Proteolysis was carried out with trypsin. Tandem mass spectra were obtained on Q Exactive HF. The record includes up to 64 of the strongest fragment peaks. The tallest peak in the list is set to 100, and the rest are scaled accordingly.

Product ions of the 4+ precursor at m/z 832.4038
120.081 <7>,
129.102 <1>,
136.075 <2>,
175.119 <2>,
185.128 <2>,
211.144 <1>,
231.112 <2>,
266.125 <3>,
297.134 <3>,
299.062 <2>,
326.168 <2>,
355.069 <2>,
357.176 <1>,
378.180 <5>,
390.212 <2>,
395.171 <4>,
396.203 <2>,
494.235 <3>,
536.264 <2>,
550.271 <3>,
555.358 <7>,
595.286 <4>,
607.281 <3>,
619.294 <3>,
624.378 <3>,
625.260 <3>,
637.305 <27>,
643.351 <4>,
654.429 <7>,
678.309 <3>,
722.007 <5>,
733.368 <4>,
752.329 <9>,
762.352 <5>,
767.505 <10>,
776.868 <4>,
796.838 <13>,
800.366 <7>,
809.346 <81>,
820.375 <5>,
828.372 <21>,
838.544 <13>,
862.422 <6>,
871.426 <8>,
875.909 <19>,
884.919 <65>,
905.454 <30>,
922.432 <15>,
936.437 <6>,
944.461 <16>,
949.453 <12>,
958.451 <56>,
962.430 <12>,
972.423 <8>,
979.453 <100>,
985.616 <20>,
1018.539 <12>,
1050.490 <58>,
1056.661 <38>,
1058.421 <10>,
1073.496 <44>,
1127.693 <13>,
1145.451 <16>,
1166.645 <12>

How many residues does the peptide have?
Number of residues: 31.

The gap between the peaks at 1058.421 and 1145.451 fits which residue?
The residue matching the gap of 87.030 is serine (S), residue mass 87.032.

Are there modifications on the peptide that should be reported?
The answer is no.

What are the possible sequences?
{"HQEVTSDSSSSKPLDGLFFTLAGLGDSNFNR": 0.99}

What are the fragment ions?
[(120.081, "Imm-F"), (175.119, "y1"), (185.128, "internal-LA"), (211.144, "internal-PL"), (266.125, "b2"), (326.168, "internal-PLD"), (357.176, "internal-QEV"), (395.171, "b3"), (494.235, "b4"), (550.271, "y4"), (595.286, "b5"), (619.294, "y5-H2O"), (637.305, "y5"), (722.007, "b20+++"), (752.329, "y6"), (809.346, "y7"), (828.372, "b16++"), (875.909, "b17-H2O++"), (884.919, "b17++"), (922.432, "y8"), (949.453, "b18-H2O++"), (958.451, "b18++"), (962.430, "y9-NH3"), (979.453, "y9"), (1050.490, "y10"), (1058.421, "b10"), (1073.496, "b20-H2O++"), (1145.451, "b11")]